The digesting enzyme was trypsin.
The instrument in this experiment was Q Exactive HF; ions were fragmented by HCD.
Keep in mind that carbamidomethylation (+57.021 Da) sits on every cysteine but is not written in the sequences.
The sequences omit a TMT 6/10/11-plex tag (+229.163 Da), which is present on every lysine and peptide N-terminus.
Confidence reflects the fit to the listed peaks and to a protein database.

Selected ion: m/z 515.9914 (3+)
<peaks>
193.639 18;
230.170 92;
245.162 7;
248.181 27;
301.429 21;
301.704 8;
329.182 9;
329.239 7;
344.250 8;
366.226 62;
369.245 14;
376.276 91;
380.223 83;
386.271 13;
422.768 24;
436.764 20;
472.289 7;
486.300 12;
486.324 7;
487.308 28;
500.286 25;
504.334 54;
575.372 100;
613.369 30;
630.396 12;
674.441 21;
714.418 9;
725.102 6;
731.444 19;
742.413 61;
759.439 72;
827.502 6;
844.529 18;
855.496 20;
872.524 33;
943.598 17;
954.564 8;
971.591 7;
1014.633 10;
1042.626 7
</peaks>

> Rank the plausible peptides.
RMLELVAQK
Est. probability: 99%
Lower-ranked matches: nothing close

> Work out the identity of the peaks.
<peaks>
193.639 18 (b1++);
230.170 92 (cleaved tag);
245.162 7 (?);
248.181 27 (?);
301.429 21 (?);
301.704 8 (?);
329.182 9 (?);
329.239 7 (?);
344.250 8 (?);
366.226 62 (?);
369.245 14 (?);
376.276 91 (y1);
380.223 83 (b4++);
386.271 13 (b1);
422.768 24 (?);
436.764 20 (b5++);
472.289 7 (?);
486.300 12 (b6++);
486.324 7 (y2-H2O);
487.308 28 (y2-NH3);
500.286 25 (b2-NH3);
504.334 54 (y2);
575.372 100 (y3);
613.369 30 (b3-NH3);
630.396 12 (b3);
674.441 21 (y4);
714.418 9 (?);
725.102 6 (?);
731.444 19 (a4);
742.413 61 (b4-NH3);
759.439 72 (b4);
827.502 6 (?);
844.529 18 (a5);
855.496 20 (b5-NH3);
872.524 33 (b5);
943.598 17 (a6);
954.564 8 (b6-NH3);
971.591 7 (b6);
1014.633 10 (a7);
1042.626 7 (b7)
</peaks>